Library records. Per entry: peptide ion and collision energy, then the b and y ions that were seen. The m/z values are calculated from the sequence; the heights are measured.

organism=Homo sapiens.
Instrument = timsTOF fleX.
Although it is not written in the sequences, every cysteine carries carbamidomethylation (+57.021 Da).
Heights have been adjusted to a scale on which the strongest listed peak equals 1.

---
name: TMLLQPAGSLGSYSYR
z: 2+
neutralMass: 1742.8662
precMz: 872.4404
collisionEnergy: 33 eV
mz: [346.180,459.264,587.322,732.331,812.433,932.447,989.469,1157.559,1285.617,1398.701]
i: [0.645,1.000,0.989,0.591,0.441,0.602,0.280,0.581,0.753,0.290]
annotation: ["b3+","b4+","b5+","y6+","b8+","y8+","y9+","y11+","y12+","y13+"]

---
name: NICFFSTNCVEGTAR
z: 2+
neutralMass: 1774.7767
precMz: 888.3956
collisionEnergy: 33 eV
mz: [533.268,535.233,769.334,1007.457,1094.490,1243.523,1388.626,1548.657]
i: [1.000,0.455,0.545,0.974,0.351,0.130,0.117,0.520]
annotation: ["y5+","b4+","b6+","y9+","y10+","b10+","y12+","y13+"]

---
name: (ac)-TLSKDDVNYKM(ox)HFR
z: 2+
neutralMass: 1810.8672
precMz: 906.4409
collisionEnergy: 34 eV
mz: [322.187,587.304,702.330,801.399,897.440,1110.551,1225.578]
i: [0.896,0.595,0.379,0.733,1.000,0.466,0.612]
annotation: ["y2+","b5+","b6+","b7+","y6+","y8+","y9+"]

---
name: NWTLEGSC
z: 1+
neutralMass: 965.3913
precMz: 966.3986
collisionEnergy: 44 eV
mz: [301.130,565.229,644.304,666.276,701.325]
i: [0.780,1.000,0.458,0.729,0.153]
annotation: ["b2+","y5+","b5+","y6+","b6+"]

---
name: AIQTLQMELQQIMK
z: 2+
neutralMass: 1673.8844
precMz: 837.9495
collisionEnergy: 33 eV
mz: [278.153,391.237,414.235,519.296,527.319,647.354,655.377,760.439,786.418,889.481,915.460,1020.522,1028.545,1148.580,1156.603,1261.664,1284.662,1397.746,1528.786]
i: [0.939,1.000,0.909,0.535,0.313,0.404,0.849,0.485,0.565,0.414,0.091,0.939,0.394,0.606,0.899,0.384,0.182,0.323,0.091]
annotation: ["y2+","y3+","b4+","y4+","b5+","y5+","b6+","y6+","b7+","y7+","b8+","y8+","b9+","y9+","b10+","y10+","b11+","b12+","b13+"]

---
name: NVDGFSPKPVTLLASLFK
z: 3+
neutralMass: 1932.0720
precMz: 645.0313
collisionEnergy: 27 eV
mz: [496.313,533.235,565.334,620.267,628.338,678.419,700.929,791.503,802.974,860.488,892.550,910.022,1088.671,1313.819]
i: [0.421,0.331,0.496,0.686,0.727,0.215,1.000,0.686,0.421,0.983,0.446,0.934,0.107,0.620]
annotation: ["y9++","b5+","y5+","b6+","b12++","y6+","y13++","y7+","y15++","y16++","y8+","y17++","y10+","y12+"]